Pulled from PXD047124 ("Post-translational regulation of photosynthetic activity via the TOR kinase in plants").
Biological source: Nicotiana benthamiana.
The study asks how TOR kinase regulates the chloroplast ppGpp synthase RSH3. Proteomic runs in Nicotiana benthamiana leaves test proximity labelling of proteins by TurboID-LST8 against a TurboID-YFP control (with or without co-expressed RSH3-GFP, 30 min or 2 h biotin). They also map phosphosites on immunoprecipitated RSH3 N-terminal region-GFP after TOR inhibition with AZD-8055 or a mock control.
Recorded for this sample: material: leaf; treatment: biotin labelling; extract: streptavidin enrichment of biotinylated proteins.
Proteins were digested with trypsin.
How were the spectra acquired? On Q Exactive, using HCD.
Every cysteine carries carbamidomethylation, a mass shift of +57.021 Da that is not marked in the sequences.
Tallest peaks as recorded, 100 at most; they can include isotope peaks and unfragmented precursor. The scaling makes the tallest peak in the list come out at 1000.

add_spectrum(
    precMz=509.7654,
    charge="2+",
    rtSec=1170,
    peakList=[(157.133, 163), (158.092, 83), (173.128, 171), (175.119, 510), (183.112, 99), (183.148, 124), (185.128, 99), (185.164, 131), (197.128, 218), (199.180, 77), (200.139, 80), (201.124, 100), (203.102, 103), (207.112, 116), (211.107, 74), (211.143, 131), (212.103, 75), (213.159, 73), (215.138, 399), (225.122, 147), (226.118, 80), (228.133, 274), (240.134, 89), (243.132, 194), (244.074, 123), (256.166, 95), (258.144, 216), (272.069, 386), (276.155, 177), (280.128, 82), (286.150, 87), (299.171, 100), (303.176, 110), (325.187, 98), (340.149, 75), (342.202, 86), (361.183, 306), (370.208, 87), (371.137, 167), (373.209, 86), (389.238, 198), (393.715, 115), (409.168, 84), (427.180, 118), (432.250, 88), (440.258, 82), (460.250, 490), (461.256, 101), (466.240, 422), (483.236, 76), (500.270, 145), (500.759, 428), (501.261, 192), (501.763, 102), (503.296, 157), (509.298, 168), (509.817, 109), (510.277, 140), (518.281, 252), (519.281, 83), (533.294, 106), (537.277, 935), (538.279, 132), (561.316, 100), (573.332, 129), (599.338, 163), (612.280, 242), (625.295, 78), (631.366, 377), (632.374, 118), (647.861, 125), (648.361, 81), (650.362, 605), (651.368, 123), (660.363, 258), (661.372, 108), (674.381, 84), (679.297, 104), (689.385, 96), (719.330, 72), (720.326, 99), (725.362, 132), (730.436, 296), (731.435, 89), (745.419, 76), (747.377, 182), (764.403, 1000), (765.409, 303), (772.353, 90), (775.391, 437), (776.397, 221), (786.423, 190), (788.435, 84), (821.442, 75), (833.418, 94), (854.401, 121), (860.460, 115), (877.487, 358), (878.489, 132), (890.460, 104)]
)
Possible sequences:
* QCVLELEK (0.99)
Modifications: only the fixed ones
Formula: C43H75N11O15S
Theoretical neutral mass: 1017.5165 Da
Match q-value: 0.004
Observed mass: 1017.516 Da
Peak annotations: y2+ (276.16); y3+ (389.24); y4+ (518.28); y5+ (631.37); y6+ (730.44); y7+ (890.46); y2-H2O+ (258.14); y4-H2O+ (500.27); b2-NH3+ (272.07); b3-NH3+ (371.14); b4-H2O+ (483.24); b5-H2O+ (612.28); b6-H2O+ (725.36); b7-H2O+ (854.40); p-H2O++ (500.76); int VLE (342.20); p-H2O++ isotope (501.26); p-H2O++ 2nd isotope (501.76); y4+ isotope (519.28); y5+ isotope (632.37); y6+ isotope (731.44)
Looks chimeric with: AALNLAYQR/2 at m/z 510.29, with y1+ (175.12); b3+ (256.17); y2+ (303.18); b4+ (370.21); y3+ (466.24); y4+ (537.28); y5+ (650.36); y6+ (764.40); y7+ (877.49)